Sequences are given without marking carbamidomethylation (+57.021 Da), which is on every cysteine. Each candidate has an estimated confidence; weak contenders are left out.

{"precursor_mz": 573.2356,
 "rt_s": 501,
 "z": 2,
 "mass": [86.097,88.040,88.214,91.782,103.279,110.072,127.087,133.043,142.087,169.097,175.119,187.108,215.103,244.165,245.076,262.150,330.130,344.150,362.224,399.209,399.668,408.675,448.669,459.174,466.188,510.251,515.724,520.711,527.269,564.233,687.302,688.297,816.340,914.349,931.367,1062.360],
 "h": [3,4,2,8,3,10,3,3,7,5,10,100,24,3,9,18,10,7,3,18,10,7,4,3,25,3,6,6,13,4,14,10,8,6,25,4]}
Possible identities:
  DVDECQHSR (prob. 99%)
PTMs: only the fixed ones | Elemental formula: C43H68N16O19S | Calculated mass: 1144.4567 Da | Mass error: -0.1 ppm | Intensity explained: 85% | Cleavages seen: 8 of 8 | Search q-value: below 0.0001
What each peak is: [(88.040, "a(1)"), (110.072, "Imm-H"), (133.043, "Imm-C(cam)"), (175.119, "y(1)"), (187.108, "a(2)"), (215.103, "b(2)"), (245.076, "internal-DE"), (262.150, "y(2)"), (330.130, "b(3)"), (344.150, "y(5)++"), (399.209, "y(3)"), (399.668, "y(6)-H2O++"), (408.675, "y(6)++"), (459.174, "b(4)"), (466.188, "y(7)++"), (510.251, "y(4)-NH3"), (515.724, "y(8)++"), (527.269, "y(4)"), (564.233, "prec-H2O++"), (687.302, "y(5)"), (816.340, "y(6)"), (914.349, "y(7)-NH3"), (931.367, "y(7)")]

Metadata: The sample was prepared from Mus musculus. Sample conditions: material: retina; genotype: Pde6b rd10 homozygous; health: retinitis pigmentosa model; time: postnatal day 38; setting: dark rearing to postnatal day 28, then cyclic light rearing for 9 days; sex: female. The protein sample was treated with trypsin for digestion. For these measurements the instrument was Q Exactive and fragmentation was done by HCD.